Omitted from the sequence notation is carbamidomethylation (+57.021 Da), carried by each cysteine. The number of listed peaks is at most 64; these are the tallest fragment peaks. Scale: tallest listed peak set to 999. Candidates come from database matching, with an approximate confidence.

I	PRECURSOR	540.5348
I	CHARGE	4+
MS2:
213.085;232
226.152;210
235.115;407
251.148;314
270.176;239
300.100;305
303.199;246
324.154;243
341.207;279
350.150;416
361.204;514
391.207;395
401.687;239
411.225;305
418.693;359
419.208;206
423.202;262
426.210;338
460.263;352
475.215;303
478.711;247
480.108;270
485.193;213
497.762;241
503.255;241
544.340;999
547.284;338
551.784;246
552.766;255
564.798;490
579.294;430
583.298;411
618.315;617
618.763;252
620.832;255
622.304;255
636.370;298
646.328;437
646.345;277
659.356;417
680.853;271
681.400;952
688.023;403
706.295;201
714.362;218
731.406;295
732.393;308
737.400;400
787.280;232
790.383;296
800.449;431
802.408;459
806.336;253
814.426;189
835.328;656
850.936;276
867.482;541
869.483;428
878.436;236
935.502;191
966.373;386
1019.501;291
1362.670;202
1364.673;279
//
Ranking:
  PKPHPELAYCVWHIQVGK	firm
Mods: only the fixed ones
Calculated mass: 2158.1146 Da
Matched intensity: 21%
Cleavages seen: 9 of 17
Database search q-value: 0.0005
Organism: Mus musculus
Neutral mass: 2158.110 Da
Stretches of unproven order: P3-H4, P5-E6, A8-V11, I14-Q15, V16-K18
Marked peaks: 544.340 is y5, 681.400 is y6, 867.482 is y7, 688.023 is y17^3, 737.400 is y12^2, 460.263 is b4, 341.207 is y6^2, 680.853 is y11^2, 303.199 is y3, 226.152 is b2

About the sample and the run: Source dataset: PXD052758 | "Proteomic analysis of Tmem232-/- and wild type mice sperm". Sample organism: Mus musculus. Recorded for this sample: material: sperm from caudal epididymis; time: 8 weeks old; multiplexed genotypes: Tmem232 knockout and wild type. The peptides come from proteins digested with trypsin. The peptides were measured on timsTOF Pro. Note that fragments of known charge are reported as if singly charged.